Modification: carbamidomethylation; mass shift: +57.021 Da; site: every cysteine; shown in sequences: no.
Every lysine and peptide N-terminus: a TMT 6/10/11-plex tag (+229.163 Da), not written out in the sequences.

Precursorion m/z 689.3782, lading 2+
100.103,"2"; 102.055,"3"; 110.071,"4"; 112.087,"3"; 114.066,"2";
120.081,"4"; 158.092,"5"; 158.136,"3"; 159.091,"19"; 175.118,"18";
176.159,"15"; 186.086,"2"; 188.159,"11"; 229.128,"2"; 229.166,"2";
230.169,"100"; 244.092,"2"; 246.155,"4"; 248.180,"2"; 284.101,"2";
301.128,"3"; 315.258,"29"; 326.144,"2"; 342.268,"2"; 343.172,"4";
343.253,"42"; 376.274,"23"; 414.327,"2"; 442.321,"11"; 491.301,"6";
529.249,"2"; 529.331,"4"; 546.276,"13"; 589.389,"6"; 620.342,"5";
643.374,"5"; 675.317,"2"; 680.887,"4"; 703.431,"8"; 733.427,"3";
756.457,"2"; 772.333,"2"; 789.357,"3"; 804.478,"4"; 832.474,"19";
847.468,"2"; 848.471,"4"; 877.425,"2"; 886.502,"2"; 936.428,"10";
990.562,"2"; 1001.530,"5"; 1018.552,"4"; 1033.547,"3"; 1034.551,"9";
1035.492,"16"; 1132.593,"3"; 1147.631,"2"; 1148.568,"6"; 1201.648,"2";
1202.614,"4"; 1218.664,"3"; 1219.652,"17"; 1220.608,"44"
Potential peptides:
  IVFNEWNAR, probability 99%
Elemental formula: C61[13C]4H97N16[15N]O16
Theoretical neutral mass: 1376.7404 Da
Error: +1.1 ppm
Explained intensity: 64%
Protein match: Uncharacterized protein (NEMVEDRAFT_v1g242083, A7S0Z5)
Residues: 44-52
Organism: Nematostella vectensis
Observed mass: 1376.742 Da
Order not fixed by the main ion series: none
Explained peaks:
E immonium	102.055
R-NH3 immonium	112.087
F immonium	120.081
y1-NH3+	158.092
W immonium	159.091
y1+	175.118
int(NA)	186.086
y2-NH3+	229.128
cleaved tag	230.169
int(NE)	244.092
y2+	246.155
int(WN)	301.128
a1+	315.258
y3-NH3+	343.172
b1+	343.253
a2+	414.327
b2+	442.321
y4-NH3+	529.249
y4+	546.276
b3+	589.389
y5+	675.317
b4+	703.431
y6-NH3+	772.333
y6+	789.357
a5+	804.478
b5+	832.474
y7+	936.428
a6+	990.562
b6-NH3+	1001.530
b6+	1018.552
y8+	1035.492
b7+	1132.593

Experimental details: Sample species: Nematostella vectensis. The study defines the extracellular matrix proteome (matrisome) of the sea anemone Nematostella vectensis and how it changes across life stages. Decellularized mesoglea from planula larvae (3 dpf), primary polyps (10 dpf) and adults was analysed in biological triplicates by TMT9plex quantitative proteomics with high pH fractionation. Recorded for this sample: material: decellularized mesoglea (extracellular matrix). Cleaved with trypsin. Mass spectrometer used: Q Exactive.